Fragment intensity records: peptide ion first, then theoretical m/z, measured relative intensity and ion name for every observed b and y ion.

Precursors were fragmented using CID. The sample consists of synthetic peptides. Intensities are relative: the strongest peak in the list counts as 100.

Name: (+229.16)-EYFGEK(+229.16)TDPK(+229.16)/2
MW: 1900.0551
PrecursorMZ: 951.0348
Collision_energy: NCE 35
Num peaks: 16
359.21 2 b1+
376.28 5 y1+
473.33 77 y2+
522.28 3 b2+
669.34 2 b3+
689.40 1 y4+
714.87 44 b8++
771.93 6 y9++
855.41 5 b5+
1046.66 3 y5+
1212.67 2 b6+
1232.73 3 y7+
1313.71 2 b7+
1379.79 1 y8+
1428.74 100 b8+
1542.86 2 y9+

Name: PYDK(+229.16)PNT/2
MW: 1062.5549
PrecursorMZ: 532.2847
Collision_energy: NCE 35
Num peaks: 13
234.11 3 y2+
261.12 5 b2+
331.16 45 y3+
367.21 10 b4++
376.15 24 b3+
402.23 3 y5++
415.73 12 b5++
472.76 36 b6++
483.76 21 y6++
688.42 24 y4+
733.41 100 b4+
803.45 29 y5+
966.51 5 y6+

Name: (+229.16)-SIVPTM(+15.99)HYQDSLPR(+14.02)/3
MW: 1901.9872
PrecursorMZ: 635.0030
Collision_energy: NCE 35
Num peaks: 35
189.13 13 y1+
243.66 2 y4++
286.19 51 y2+
301.17 18 y5++
317.20 5 b1+
365.20 4 y6++
399.27 11 y3+
430.29 14 b2+
446.73 6 y7++
486.30 71 y4+
506.28 40 b7++
515.26 58 y8++
529.35 73 b3+
587.81 49 b8++
588.78 36 y9++
601.33 83 y5+
626.41 54 b4+
639.30 2 y10++
651.84 17 b9++
687.83 28 y11++
709.35 75 b10++
727.46 28 b5+
729.39 85 y6+
737.36 8 y12++
752.87 12 b11++
793.90 12 y13++
809.41 13 b12++
857.94 67 b13++
874.49 100 b6+
892.45 68 y7+
1011.55 3 b7+
1029.51 16 y8+
1176.55 1 y9+
1277.59 1 y10+
1374.65 1 y11+

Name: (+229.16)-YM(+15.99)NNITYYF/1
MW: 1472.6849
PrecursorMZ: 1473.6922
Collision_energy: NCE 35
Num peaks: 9
540.27 2 b2+
654.31 3 b3+
768.35 18 b4+
881.44 52 b5+
934.43 1 y7+
982.49 33 b6+
1081.47 55 y8+
1145.55 82 b7+
1308.61 100 b8+

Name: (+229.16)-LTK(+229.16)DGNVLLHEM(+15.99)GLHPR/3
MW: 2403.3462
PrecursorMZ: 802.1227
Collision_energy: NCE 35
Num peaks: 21
272.17 12 y2+
409.23 12 y3+
458.80 62 b4++
496.74 12 y8++
544.33 25 b6++
579.34 25 y5+
593.86 38 b7++
650.41 62 b8++
706.95 62 b9++
726.37 12 y6+
744.89 38 y13++
775.48 100 b10++
840.00 38 b11++
855.41 12 y7+
916.59 25 b4+
992.47 38 y8+
998.57 25 b14++
1067.10 25 b15++
1105.56 12 y9+
1115.62 12 b16++
1412.89 12 b9+

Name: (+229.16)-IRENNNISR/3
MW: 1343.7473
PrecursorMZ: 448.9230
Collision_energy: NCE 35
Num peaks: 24
131.58 4 y2++
175.12 27 y1+
188.12 1 y3++
245.14 4 y4++
250.18 7 b2++
262.15 16 y2+
314.70 13 b3++
343.25 9 b1+
359.19 10 y6++
371.72 22 b4++
375.24 21 y3+
423.71 27 y7++
428.75 100 b5++
485.77 65 b6++
489.28 21 y4+
499.36 15 b2+
501.76 17 y8++
542.31 40 b7++
585.83 82 b8++
603.32 10 y5+
628.40 4 b3+
717.36 4 y6+
742.44 2 b4+
846.41 1 y7+